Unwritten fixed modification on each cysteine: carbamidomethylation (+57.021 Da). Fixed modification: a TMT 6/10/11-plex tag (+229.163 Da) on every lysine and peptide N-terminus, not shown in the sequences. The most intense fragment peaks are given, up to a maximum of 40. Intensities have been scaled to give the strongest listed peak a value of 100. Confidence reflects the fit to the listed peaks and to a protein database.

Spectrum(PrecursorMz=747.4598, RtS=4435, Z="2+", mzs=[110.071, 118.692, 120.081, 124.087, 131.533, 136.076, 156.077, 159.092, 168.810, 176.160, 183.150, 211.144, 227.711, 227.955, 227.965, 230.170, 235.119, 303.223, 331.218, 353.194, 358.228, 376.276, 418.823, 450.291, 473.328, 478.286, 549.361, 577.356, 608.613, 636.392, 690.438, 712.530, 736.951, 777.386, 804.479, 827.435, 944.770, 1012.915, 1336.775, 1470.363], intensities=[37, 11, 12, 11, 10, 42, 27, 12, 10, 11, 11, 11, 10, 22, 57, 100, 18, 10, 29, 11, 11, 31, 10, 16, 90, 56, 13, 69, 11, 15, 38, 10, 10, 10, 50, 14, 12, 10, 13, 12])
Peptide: TFVLPAYPK [99%]
Molecular formula: C68[13C]8H118N12[15N]2O16 | Precursor mass error: -0.6 ppm | Intensity explained: 62% | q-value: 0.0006 | Neutral mass: 1492.905 Da | Residues the ladder does not order: P5-A6
Marked peaks:
- imm F, 120.08
- imm Y, 136.08
- int LP-CO, 183.15
- int LP, 211.14
- intact tag, 230.17
- a1+, 303.22
- b1+, 331.22
- y1+, 376.28
- a2+, 450.29
- y2+, 473.33
- b2+, 478.29
- a3+, 549.36
- b3+, 577.36
- y3+, 636.39
- b4+, 690.44
- y5+, 804.48

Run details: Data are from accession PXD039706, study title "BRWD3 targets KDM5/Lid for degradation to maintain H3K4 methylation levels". The sample comes from Drosophila melanogaster. Experimental condition: material: embryos; time: 18-24 h after egg laying; extract: anti-HA immunoprecipitation; mixed conditions: BRWD3-HA IP and Oregon-R control IP, 3 replicates each. Enzyme used for proteolysis: trypsin. Precursors were fragmented using HCD; instrument: Orbitrap Fusion.